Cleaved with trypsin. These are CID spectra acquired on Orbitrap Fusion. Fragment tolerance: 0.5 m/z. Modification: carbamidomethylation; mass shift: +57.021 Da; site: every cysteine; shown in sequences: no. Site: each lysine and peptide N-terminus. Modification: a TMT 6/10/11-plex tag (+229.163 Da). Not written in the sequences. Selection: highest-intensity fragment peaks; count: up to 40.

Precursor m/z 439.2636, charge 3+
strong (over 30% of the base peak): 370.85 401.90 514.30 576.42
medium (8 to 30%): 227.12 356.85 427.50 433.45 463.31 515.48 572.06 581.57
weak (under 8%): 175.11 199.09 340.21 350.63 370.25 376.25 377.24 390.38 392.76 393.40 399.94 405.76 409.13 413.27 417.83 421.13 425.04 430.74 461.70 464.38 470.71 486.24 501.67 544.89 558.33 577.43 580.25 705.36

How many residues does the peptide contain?
It has 7 residues.

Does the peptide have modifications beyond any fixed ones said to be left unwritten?
No, nothing to report.

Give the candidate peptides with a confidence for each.
FHPELSK
Confidence: 0.99
Lower-ranked matches: none in contention

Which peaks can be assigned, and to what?
376.25 y1; 463.31 y2; 576.42 y3; 705.36 y4; 401.90 y5 2+; 514.30 b2; 370.85 b4 2+; 427.50 b5 2+; 558.33 y3-H2O; 392.76 y5-H2O 2+; 486.24 a2; 433.45 p-H2O 3+; 464.38 y2 isotope; 515.48 b2 isotope; 577.43 y3 isotope

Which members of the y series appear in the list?
y1, y2, y3, y4 and y5.

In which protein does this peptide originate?
E3 ubiquitin-protein ligase MYCBP2 (MYCBP2, O75592), residues 3057 to 3063.

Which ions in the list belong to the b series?
b2, b4 and b5.